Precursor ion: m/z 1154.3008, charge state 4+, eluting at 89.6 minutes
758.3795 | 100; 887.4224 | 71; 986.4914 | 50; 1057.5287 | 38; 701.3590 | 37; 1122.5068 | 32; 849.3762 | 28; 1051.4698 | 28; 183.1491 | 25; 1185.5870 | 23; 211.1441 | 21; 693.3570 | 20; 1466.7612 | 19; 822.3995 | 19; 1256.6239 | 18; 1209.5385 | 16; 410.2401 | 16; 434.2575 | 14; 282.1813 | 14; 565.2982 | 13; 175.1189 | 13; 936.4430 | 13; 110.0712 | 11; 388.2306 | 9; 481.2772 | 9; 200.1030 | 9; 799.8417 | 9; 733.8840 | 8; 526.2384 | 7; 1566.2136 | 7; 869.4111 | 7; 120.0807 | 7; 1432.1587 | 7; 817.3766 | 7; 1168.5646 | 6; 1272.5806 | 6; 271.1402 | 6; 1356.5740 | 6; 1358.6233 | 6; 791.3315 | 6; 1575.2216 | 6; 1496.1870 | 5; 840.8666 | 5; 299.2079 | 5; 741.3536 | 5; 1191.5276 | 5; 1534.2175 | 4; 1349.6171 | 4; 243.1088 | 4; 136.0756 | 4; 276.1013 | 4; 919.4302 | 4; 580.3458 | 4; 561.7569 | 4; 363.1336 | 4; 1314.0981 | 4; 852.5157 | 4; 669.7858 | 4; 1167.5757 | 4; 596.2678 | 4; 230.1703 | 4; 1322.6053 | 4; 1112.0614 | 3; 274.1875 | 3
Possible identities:
- (tmtpro)-EMQENDASM(ox)QNVVFDYLHATAFQGTPLAQAVEGPSENVR (very high)
Molecular formula: C192[13C]7H306N52[15N]2O68S2 | Intensity explained: 85% | Bonds covered: 21 of 38 | Source protein: Cytochrome b-c1 complex subunit 1, mitochondrial (Uqcrc1, Q9CZ13) | Residues the ladder does not order: Q10-T20, A21-T25, P26-L27, P34-E36
Labelled peaks: {"175.1189": "y1", "274.1875": "y2", "388.2306": "y3", "701.3590": "y6", "758.3795": "y7", "887.4224": "y8", "986.4914": "y9", "1057.5287": "y10", "1185.5870": "y11", "1256.6239": "y12", "1466.7612": "y14", "733.8840": "y14 2+", "434.2575": "b1", "565.2982": "b2", "693.3570": "b3", "822.3995": "b4", "936.4430": "b5", "1051.4698": "b6", "1122.5068": "b7", "1209.5385": "b8", "1356.5740": "b9", "1322.6053": "b20 2+", "741.3536": "y7-NH3", "869.4111": "y8-H2O", "1167.5757": "y11-H2O", "1168.5646": "y11-NH3", "1191.5276": "b8-H2O", "1314.0981": "b20-NH3 2+", "1349.6171": "b21-NH3 2+", "1566.2136": "b25-NH3 2+", "183.1491": "PL-CO internal", "200.1030": "AQ internal", "211.1441": "PL internal", "243.1088": "QN internal", "271.1402": "AQA internal", "276.1013": "M(ox)Q internal", "282.1813": "PLA internal", "363.1336": "SM(ox)Q internal", "410.2401": "PLAQ internal", "481.2772": "PLAQA internal", "580.3458": "PLAQAV internal", "110.0712": "imm(H)", "120.0807": "imm(F)", "136.0756": "imm(Y)"}

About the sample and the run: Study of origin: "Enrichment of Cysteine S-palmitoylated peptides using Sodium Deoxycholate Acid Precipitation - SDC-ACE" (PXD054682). The study's record names Acyrthosiphon pisum and Mus musculus. Experimental condition: material: tissue membrane protein fraction (pooled TMT mix of six tissues); tmt channels: kidney, heart, brain, liver, brown adipose tissue, white adipose tissue (2 replicates each), tissue mixture; extract: SDC-ACE enriched de-palmitoylated peptides; method: TMTpro labelling, high pH RP fractionation, Orbitrap Exploris 480, HCD; fraction: high pH fraction 05. The sample was digested using trypsin. Fragmentation type: HCD.